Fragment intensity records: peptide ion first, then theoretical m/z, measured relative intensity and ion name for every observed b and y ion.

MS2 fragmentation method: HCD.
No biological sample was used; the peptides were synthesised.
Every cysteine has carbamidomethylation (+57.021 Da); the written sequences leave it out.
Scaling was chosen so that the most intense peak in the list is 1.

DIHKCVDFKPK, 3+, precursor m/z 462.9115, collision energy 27
(147.11 : 0.040) [y1]
(229.12 : 0.100) [b2]
(244.17 : 0.310) [y2]
(260.17 : 0.170) [y4++]
(317.68 : 0.050) [y5++]
(327.66 : 0.080) [b5++]
(366.18 : 0.120) [b3]
(372.26 : 0.050) [y3]
(377.19 : 0.110) [b6++]
(434.70 : 0.210) [b7++]
(447.23 : 0.050) [y7++]
(494.27 : 0.050) [b4]
(508.24 : 0.020) [b8++]
(511.28 : 0.250) [y8++]
(519.33 : 0.200) [y4]
(572.28 : 0.110) [b9++]
(579.81 : 1.000) [y9++]
(620.81 : 0.030) [b10++]
(634.36 : 0.200) [y5]
(654.30 : 0.030) [b5]
(733.42 : 0.040) [y6]
(753.37 : 0.020) [b6]
(868.40 : 0.050) [b7]
(893.45 : 0.060) [y7]
(1015.47 : 0.030) [b8]

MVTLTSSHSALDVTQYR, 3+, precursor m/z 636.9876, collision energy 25
(175.12 : 0.020) [y1]
(231.12 : 0.170) [b2]
(332.16 : 0.060) [b3]
(338.18 : 0.020) [y2]
(466.24 : 0.010) [y3]
(567.29 : 0.070) [y4]
(595.30 : 0.020) [y10++]
(622.30 : 0.010) [b12++]
(638.82 : 0.030) [y11++]
(666.36 : 0.040) [y5]
(682.33 : 0.080) [y12++]
(732.86 : 0.260) [y13++]
(781.38 : 0.060) [y6]
(789.40 : 0.140) [y14++]
(839.92 : 1.000) [y15++]
(889.46 : 0.130) [y16++]
(894.47 : 0.030) [y7]
(965.51 : 0.030) [y8]
(1015.49 : 0.020) [b10]
(1052.54 : 0.040) [y9]
(1243.60 : 0.020) [b12]

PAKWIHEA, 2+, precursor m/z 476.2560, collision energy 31
(169.10 : 0.420) [b2]
(219.10 : 0.090) [y2]
(297.19 : 0.150) [b3]
(356.16 : 1.000) [y3]
(367.21 : 0.470) [b6++]
(392.21 : 0.170) [y6++]
(427.73 : 0.140) [y7++]
(431.73 : 0.240) [b7++]
(469.24 : 0.180) [y4]
(483.27 : 0.170) [b4]
(596.36 : 0.090) [b5]
(655.32 : 0.410) [y5]
(733.41 : 0.250) [b6]
(783.41 : 0.400) [y6]
(854.45 : 0.310) [y7]

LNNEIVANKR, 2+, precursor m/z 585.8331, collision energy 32
(175.12 : 0.298) [y1]
(228.13 : 0.426) [b2]
(303.21 : 0.064) [y2]
(342.18 : 0.085) [b3]
(417.26 : 0.106) [y3]
(471.22 : 0.277) [b4]
(472.27 : 0.213) [y8++]
(488.29 : 0.553) [y4]
(529.29 : 0.383) [y9++]
(584.30 : 0.106) [b5]
(587.36 : 1.000) [y5]
(700.45 : 0.894) [y6]
(829.49 : 0.383) [y7]
(943.53 : 0.638) [y8]
(1057.57 : 0.064) [y9]

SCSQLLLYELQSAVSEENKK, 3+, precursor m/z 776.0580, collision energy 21
(147.11 : 0.040) [y1]
(248.07 : 1.000) [b2]
(335.10 : 0.150) [b3]
(389.25 : 0.020) [y3]
(463.16 : 0.150) [b4]
(496.26 : 0.020) [y9++]
(576.24 : 0.280) [b5]
(616.83 : 0.020) [y11++]
(647.34 : 0.050) [y5]
(681.35 : 0.070) [y12++]
(689.33 : 0.160) [b6]
(734.37 : 0.130) [y6]
(762.88 : 0.310) [y13++]
(802.41 : 0.100) [b7]
(819.42 : 0.310) [y14++]
(833.44 : 0.040) [y7]
(875.96 : 0.400) [y15++]
(904.47 : 0.020) [y8]
(932.51 : 0.220) [y16++]
(965.48 : 0.020) [b8]
(991.51 : 0.060) [y9]
(996.54 : 0.110) [y17++]
(1040.05 : 0.470) [y18++]
(1119.56 : 0.020) [y10]

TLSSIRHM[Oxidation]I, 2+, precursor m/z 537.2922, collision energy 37
(215.14 : 0.260) [b2]
(279.14 : 0.030) [y2]
(302.17 : 0.020) [b3]
(386.71 : 0.010) [y6++]
(398.23 : 0.090) [b7++]
(416.20 : 0.030) [y3]
(430.23 : 0.050) [y7++]
(471.74 : 0.010) [b8++]
(486.77 : 0.030) [y8++]
(572.30 : 0.050) [y4]
(658.39 : 0.060) [b6]
(685.38 : 0.040) [y5]
(772.41 : 0.100) [y6]
(795.45 : 1.000) [b7]
(859.45 : 0.500) [y7]
(972.53 : 0.020) [y8]

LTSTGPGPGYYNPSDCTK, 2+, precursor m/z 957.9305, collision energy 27
(147.11 : 0.020) [y1]
(215.14 : 0.050) [b2]
(248.16 : 0.020) [y2]
(403.22 : 0.020) [b4]
(408.19 : 0.090) [y3]
(460.24 : 0.040) [b5]
(523.22 : 0.040) [y4]
(610.25 : 0.020) [y5]
(614.31 : 0.030) [b7]
(651.28 : 0.160) [y11++]
(679.79 : 0.040) [y12++]
(707.30 : 0.440) [y6]
(728.31 : 1.000) [y13++]
(756.82 : 0.540) [y14++]
(807.35 : 0.200) [y15++]
(821.35 : 0.210) [y7]
(850.86 : 0.180) [y16++]
(901.39 : 0.040) [y17++]
(931.45 : 0.030) [b10]
(984.41 : 0.220) [y8]
(1094.52 : 0.030) [b11]
(1147.47 : 0.070) [y9]
(1204.49 : 0.050) [y10]
(1208.56 : 0.070) [b12]
(1301.55 : 0.340) [y11]
(1358.57 : 0.110) [y12]
(1455.62 : 0.350) [y13]
(1512.64 : 0.170) [y14]
(1613.69 : 0.020) [y15]
(1700.72 : 0.020) [y16]

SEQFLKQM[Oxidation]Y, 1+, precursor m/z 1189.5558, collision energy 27
(329.12 : 1.000) [y2]
(457.18 : 0.790) [y3]
(585.27 : 0.810) [y4]
(698.35 : 0.190) [y5]
(733.39 : 0.430) [b6]
(861.45 : 0.210) [b7]
(1008.48 : 0.270) [b8]

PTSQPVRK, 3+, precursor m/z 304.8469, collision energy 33
(147.11 : 0.070) [y1]
(199.11 : 0.170) [b2]
(250.17 : 0.110) [y4++]
(286.14 : 0.070) [b3]
(303.21 : 0.210) [y2]
(402.28 : 0.300) [y3]
(414.20 : 0.040) [b4]
(499.34 : 1.000) [y4]
(627.39 : 0.100) [y5]
(714.43 : 0.070) [y6]

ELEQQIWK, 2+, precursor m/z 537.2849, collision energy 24
(147.11 : 0.470) [y1]
(243.13 : 0.180) [b2]
(333.19 : 1.000) [y2]
(351.70 : 0.050) [y5++]
(372.18 : 0.030) [b3]
(416.22 : 0.130) [y6++]
(446.28 : 0.320) [y3]
(472.76 : 0.070) [y7++]
(574.33 : 0.440) [y4]
(628.29 : 0.030) [b5]
(702.39 : 0.530) [y5]
(741.38 : 0.050) [b6]
(831.44 : 0.770) [y6]
(927.46 : 0.040) [b7]
(944.52 : 0.030) [y7]

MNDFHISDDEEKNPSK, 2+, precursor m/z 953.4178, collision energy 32
(147.11 : 0.120) [y1]
(234.14 : 0.090) [y2]
(331.20 : 1.000) [y3]
(361.12 : 0.390) [b3]
(445.24 : 0.240) [y4]
(573.34 : 0.190) [y5]
(645.24 : 0.560) [b5]
(699.83 : 0.210) [y12++]
(758.33 : 0.330) [b6]
(773.36 : 0.130) [y13++]
(788.32 : 0.110) [b13++]
(831.42 : 0.140) [y7]
(1148.51 : 0.560) [y10]
(1204.46 : 0.100) [b10]
(1261.59 : 0.280) [y11]
(1333.50 : 0.130) [b11]
(1398.65 : 0.170) [y12]
(1461.60 : 0.100) [b12]
(1575.64 : 0.130) [b13]

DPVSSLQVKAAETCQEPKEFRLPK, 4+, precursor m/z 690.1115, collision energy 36
(147.11 : 0.349) [y1]
(213.09 : 1.000) [b2]
(244.17 : 0.277) [y2]
(312.16 : 0.349) [b3]
(357.25 : 0.060) [y3]
(399.19 : 0.084) [b4]
(459.28 : 0.048) [y7++]
(507.81 : 0.554) [y8++]
(513.35 : 0.048) [y4]
(572.33 : 0.036) [y9++]
(644.67 : 0.084) [y16+++]
(660.42 : 0.241) [y5]
(677.69 : 0.060) [y17+++]
(716.37 : 0.108) [y11++]
(720.38 : 0.060) [y18+++]
(758.08 : 0.133) [y19+++]
(766.90 : 0.241) [y12++]
(787.09 : 0.253) [y20+++]
(816.10 : 0.807) [y21+++]
(826.43 : 0.036) [b8]
(831.42 : 0.169) [y13++]
(849.12 : 0.374) [y22+++]
(866.94 : 0.361) [y14++]
(881.47 : 0.060) [y23+++]
(902.46 : 0.650) [y15++]
(917.56 : 0.060) [y7]
(966.50 : 0.506) [y16++]
(1014.61 : 0.518) [y8]
(1016.04 : 0.217) [y17++]
(1080.07 : 0.072) [y18++]
(1143.65 : 0.060) [y9]

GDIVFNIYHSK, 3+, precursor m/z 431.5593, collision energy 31
(147.11 : 0.070) [y1]
(173.06 : 0.290) [b2]
(234.14 : 0.250) [y2]
(267.64 : 0.020) [y4++]
(286.14 : 0.280) [b3]
(324.18 : 0.020) [y5++]
(371.20 : 0.640) [y3]
(381.20 : 0.080) [y6++]
(385.21 : 0.030) [b4]
(454.73 : 0.330) [y7++]
(504.27 : 0.130) [y8++]
(534.27 : 0.810) [y4]
(647.35 : 0.550) [y5]
(761.39 : 1.000) [y6]
(908.46 : 0.620) [y7]
(1007.53 : 0.070) [y8]